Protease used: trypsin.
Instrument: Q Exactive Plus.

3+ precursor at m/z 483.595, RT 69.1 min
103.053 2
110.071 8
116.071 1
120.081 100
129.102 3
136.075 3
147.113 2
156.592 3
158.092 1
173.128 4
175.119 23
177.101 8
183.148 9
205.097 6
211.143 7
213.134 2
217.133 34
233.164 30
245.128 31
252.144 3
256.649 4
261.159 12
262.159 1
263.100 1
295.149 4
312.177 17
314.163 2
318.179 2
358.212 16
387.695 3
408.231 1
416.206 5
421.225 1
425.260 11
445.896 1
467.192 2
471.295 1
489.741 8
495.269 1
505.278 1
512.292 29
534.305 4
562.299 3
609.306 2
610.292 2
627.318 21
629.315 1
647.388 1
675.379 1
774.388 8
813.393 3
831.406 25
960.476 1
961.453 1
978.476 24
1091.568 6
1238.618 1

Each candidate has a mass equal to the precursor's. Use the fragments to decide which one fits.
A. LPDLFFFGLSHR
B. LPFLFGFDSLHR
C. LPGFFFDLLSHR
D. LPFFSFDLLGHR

Choose B, LPFLFGFDSLHR.

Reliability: high
Fragment assignments:
175.12  y1
312.18  y2
156.59  y2++
425.26  y3
213.13  y3++
512.29  y4
256.65  y4++
627.32  y5
314.16  y5++
774.39  y6
387.70  y6++
831.41  y7
416.21  y7++
978.48  y8
489.74  y8++
1091.57  y9
1238.62  y10
445.90  y11+++
211.14  b2
358.21  b3
471.30  b4
675.38  b6
158.09  y1-NH3
295.15  y2-NH3
408.23  y3-NH3
495.27  y4-NH3
609.31  y5-H2O
610.29  y5-NH3
813.39  y7-H2O
961.45  y8-NH3
183.15  a2
647.39  a6
177.10  int. FG-CO
205.10  int. FG
217.13  int. PF-CO
233.16  int. FL-CO
245.13  int. PF
261.16  int. FL
263.10  int. FD
318.18  int. LFG
467.19  int. FGFD
505.28  int. PFLF
562.30  int. PFLFG
110.07  H immonium
120.08  F immonium